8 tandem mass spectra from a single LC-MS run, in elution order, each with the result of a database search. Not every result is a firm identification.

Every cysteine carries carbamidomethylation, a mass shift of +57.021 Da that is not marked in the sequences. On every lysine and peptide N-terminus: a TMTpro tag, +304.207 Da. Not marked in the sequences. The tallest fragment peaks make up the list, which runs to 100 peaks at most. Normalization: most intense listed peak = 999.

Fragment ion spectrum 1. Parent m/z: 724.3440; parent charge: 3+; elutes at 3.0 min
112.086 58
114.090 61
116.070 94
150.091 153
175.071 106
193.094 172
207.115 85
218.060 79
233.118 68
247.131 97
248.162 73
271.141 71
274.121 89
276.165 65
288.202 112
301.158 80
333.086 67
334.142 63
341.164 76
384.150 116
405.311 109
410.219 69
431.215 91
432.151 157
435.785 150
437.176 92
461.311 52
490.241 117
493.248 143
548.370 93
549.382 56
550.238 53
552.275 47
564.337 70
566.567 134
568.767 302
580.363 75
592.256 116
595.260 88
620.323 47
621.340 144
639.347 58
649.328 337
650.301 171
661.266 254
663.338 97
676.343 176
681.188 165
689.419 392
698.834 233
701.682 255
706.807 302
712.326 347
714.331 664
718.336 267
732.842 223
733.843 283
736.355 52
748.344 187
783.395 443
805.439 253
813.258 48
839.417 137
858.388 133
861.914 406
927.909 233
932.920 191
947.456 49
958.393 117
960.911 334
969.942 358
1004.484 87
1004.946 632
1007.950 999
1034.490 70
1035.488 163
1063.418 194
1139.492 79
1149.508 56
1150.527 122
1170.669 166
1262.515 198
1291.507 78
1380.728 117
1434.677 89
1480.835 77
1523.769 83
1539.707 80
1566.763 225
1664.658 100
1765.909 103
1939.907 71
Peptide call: VGCDREDSAEAVECLR isolated at M+1
Match probability: 0.99
Source protein: Neuroligin-2 (NLGN2, Q8NFZ4)
Marked peaks:
288.202 y2
676.343 y5
947.456 y8
1034.490 y9
1149.508 y10
1434.677 y12
461.311 b2
621.340 b3
736.355 b4
568.767 b7++
712.326 b10++
861.914 b13++
431.215 y3-NH3
1004.484 b6-NH3
932.920 b14-H2O++
718.336 precursor-NH3+++
112.086 imm(R-NH3)
1035.488 y9 13C

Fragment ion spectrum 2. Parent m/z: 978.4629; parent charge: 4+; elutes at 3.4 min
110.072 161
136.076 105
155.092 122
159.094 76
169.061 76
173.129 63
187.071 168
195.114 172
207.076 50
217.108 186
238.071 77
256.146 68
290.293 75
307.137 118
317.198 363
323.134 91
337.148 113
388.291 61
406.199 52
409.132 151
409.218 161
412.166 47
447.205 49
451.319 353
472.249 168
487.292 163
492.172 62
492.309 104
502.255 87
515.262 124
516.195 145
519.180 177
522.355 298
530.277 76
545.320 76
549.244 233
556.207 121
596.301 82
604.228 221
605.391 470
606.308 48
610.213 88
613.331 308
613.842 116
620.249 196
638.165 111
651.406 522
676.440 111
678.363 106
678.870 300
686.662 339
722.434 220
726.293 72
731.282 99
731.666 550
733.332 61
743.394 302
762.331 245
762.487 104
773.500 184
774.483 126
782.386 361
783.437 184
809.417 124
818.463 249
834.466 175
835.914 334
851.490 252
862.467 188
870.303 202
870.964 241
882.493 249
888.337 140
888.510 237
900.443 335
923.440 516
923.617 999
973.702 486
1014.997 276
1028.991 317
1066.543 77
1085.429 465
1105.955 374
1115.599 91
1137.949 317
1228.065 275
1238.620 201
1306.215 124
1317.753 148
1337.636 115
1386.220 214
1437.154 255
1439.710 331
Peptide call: EGSSEKEEGEQEEGETEAEAEGEEAEAK isolated at M+1
Match probability: 0.90
Source protein: Neurofilament medium polypeptide (NEFM, P07197)
Marked peaks:
451.319 y1
522.355 y2
651.406 y3
722.434 y4
851.490 y5
613.842 b6++
678.363 b7++
835.914 b10++
1028.991 b13++
1437.154 b21++
317.198 y3-H2O++
834.466 y5-NH3
1228.065 b17-H2O++
973.702 precursor-H2O++++
516.195 int EQEE
678.870 b7++ 13C

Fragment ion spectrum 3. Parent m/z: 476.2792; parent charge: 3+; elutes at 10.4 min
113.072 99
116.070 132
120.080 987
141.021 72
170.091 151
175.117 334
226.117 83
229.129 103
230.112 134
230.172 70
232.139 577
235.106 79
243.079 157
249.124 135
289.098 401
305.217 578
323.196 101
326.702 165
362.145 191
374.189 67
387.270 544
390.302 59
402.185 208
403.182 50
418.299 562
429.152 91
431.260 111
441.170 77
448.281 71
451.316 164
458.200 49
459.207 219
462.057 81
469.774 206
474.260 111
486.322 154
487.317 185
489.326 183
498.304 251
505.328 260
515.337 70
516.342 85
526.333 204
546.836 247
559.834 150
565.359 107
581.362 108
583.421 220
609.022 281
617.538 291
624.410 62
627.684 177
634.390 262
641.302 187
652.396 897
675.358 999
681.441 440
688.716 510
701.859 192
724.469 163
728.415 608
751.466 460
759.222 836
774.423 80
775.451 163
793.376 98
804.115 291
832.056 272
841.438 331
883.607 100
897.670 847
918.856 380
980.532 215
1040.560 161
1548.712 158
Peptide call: ISFVCQIVR isolated at M+1
Match probability: 0.99
Source protein: Dedicator of cytokinesis protein 1 (DOCK1, Q14185)
Marked peaks:
175.117 y1
387.270 y3
515.337 y4
675.358 y5
774.423 y6
418.299 b1
505.328 b2
652.396 b3
751.466 b4
498.304 y4-NH3
487.317 b2-H2O
634.390 b3-H2O
390.302 a1
624.410 a3
120.080 imm(F)
516.342 y4 13C

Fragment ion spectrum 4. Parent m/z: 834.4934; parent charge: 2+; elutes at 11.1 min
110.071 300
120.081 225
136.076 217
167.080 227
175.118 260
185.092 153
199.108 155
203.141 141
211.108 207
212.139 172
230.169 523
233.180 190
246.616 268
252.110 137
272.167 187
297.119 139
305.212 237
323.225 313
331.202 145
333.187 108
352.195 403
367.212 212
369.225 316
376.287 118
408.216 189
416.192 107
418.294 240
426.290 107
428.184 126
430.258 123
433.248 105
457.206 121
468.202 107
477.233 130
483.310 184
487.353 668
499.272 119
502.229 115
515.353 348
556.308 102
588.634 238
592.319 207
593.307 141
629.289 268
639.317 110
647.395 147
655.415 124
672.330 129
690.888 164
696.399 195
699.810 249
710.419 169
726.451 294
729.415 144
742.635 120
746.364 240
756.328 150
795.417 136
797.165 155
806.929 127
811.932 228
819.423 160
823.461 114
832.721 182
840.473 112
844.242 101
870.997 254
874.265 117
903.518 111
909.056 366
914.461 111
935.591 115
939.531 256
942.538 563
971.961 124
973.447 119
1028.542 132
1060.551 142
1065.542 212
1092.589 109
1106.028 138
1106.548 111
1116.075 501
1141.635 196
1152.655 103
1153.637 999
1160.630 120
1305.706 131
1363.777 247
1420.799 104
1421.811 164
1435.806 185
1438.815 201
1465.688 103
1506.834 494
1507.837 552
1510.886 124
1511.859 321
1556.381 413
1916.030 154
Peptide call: PLPNPSYLLPPR
Match probability: 0.55
Lower-ranked matches: something unlisted (0.45)
Marked peaks:
175.118 y1
272.167 y2
369.225 y3
942.538 y8
1153.637 y10
515.353 b2
726.451 b4
352.195 y3-NH3
487.353 a2
136.076 imm(Y)
305.212 intact tag

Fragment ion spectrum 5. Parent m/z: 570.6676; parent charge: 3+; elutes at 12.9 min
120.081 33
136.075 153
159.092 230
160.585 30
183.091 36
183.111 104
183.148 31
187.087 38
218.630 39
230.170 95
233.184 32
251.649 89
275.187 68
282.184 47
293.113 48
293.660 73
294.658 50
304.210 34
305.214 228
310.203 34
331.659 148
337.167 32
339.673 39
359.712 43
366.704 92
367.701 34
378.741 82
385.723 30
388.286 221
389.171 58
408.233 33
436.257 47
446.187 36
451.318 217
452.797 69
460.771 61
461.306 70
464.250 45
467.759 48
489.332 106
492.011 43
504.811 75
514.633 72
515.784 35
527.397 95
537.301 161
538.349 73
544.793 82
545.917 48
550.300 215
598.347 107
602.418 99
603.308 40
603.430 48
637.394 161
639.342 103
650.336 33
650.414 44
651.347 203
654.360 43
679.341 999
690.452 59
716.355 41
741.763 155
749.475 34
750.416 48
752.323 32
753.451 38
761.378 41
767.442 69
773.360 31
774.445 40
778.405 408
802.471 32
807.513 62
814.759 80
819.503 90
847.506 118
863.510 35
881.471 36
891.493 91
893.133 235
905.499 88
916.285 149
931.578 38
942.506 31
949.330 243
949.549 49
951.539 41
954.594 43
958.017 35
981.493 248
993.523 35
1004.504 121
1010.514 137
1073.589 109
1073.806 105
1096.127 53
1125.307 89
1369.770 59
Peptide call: MNEVIS(-h2o)LWK
Match probability: 0.90
Precursor mass error: -1.3 ppm; Source protein: Spectrin alpha chain, non-erythrocytic 1 (SPTAN1, Q13813)
Marked peaks:
451.318 y1
637.394 y2
819.503 y4
436.257 b1
550.300 b2
679.341 b3
778.405 b4
891.493 b5
1073.589 b7
802.471 y4-NH3
761.378 b4-NH3
942.506 b6-H2O
651.347 a3
750.416 a4
159.092 imm(W)
305.214 intact tag

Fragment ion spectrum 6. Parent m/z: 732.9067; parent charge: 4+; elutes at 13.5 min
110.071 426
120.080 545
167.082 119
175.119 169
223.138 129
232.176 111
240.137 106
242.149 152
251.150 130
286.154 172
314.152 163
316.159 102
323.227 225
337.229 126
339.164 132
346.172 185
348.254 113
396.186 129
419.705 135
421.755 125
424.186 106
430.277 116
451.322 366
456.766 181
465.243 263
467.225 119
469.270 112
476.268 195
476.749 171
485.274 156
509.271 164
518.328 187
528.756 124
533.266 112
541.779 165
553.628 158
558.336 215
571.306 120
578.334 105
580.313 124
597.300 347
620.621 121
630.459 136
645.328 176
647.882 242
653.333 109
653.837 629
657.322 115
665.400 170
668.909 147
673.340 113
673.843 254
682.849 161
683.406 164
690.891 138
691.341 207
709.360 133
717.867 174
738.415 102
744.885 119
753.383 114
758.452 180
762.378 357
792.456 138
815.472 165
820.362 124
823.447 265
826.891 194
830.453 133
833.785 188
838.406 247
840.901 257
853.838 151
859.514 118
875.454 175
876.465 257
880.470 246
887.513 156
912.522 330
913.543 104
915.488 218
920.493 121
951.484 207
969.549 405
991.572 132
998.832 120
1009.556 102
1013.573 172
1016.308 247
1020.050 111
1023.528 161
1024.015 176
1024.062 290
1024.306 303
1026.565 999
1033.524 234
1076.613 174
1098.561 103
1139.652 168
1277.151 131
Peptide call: GM(ox)GSGQLQNLGAAVAILGGPGTVQGVVR isolated at M+1
Match probability: 0.90
Source protein: Copper chaperone for superoxide dismutase (CCS, O14618)
Marked peaks:
175.119 y1
430.277 y4
558.336 y5
758.452 y7
815.472 y8
912.522 y9
456.766 y9++
969.549 y10
485.274 y10++
1026.565 y11
1139.652 y12
509.271 b2
838.406 b6
951.484 b7
476.268 y10-H2O++
242.149 int LGA

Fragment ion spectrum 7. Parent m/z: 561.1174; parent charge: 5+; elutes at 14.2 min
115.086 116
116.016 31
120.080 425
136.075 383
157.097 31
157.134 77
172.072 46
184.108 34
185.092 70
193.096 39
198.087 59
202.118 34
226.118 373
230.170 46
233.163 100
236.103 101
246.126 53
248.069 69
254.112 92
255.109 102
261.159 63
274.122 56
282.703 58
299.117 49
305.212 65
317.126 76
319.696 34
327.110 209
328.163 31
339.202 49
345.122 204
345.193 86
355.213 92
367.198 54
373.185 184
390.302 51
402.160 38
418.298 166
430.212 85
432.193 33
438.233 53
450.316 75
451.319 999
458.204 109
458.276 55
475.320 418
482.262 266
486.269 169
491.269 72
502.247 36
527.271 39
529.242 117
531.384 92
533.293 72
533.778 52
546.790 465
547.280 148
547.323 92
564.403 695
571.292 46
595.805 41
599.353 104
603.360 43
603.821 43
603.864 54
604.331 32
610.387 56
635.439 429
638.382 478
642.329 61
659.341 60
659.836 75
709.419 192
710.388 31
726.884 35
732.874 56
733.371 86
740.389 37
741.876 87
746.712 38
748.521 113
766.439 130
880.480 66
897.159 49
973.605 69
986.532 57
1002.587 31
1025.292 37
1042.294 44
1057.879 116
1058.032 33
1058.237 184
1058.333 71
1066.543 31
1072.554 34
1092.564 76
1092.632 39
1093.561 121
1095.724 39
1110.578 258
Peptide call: LGYAGNTEPQFIIPSCIAIK isolated at M+1
Match probability: 0.99
Source protein: Actin-related protein 3 (ACTR3, P61158)
Marked peaks:
451.319 y1
564.403 y2
282.703 y2++
635.439 y3
748.521 y4
1092.632 y7
603.360 y8++
418.298 b1
475.320 b2
638.382 b3
709.419 b4
766.439 b5
880.480 b6
1110.578 b8
1092.564 b8-H2O
390.302 a1
610.387 a3
157.097 int PS-CO
172.072 int GN
185.092 int PS
226.118 int PQ
233.163 int FI-CO
246.126 int CI-CO
248.069 int SC
261.159 int FI
274.122 int CI
327.110 int PSC-H2O
345.122 int PSC
373.185 int PQF
402.160 int GNTE
432.193 int SCIA
458.204 int IPSC
486.269 int PQFI
529.242 int PSCIA
599.353 int PQFII
642.329 int PSCIAI
120.080 imm(F)
136.075 imm(Y)
305.212 intact tag
603.864 y8++ 13C
1093.561 b8-H2O 13C

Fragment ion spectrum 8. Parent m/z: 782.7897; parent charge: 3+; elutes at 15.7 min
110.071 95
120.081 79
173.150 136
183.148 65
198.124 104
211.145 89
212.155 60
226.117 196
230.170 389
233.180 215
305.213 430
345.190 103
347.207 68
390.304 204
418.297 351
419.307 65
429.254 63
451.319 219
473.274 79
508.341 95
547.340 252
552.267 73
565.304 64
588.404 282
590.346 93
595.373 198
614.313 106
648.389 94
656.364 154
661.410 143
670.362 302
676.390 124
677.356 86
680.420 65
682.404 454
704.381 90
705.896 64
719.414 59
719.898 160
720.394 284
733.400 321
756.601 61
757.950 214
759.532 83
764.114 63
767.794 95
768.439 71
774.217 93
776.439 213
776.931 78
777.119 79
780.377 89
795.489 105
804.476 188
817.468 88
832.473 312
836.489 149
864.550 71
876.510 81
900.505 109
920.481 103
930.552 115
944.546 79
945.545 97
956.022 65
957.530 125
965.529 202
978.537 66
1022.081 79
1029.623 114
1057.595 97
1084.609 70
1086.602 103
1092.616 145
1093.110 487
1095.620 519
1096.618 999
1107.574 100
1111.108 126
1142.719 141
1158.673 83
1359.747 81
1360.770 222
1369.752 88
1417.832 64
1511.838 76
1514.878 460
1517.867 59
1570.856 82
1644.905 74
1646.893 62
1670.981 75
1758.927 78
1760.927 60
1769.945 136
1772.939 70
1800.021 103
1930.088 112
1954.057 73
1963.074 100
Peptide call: unassigned

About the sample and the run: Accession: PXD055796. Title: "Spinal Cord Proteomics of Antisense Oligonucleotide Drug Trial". Sample origin: Homo sapiens. Recorded for this sample: run type: fraction series; material: spinal cord tissue; extract: high-pH reversed-phase peptide fraction; fraction: 28. The proteins underwent trypsin digestion. Which instrument and fragmentation? Orbitrap Astral and HCD.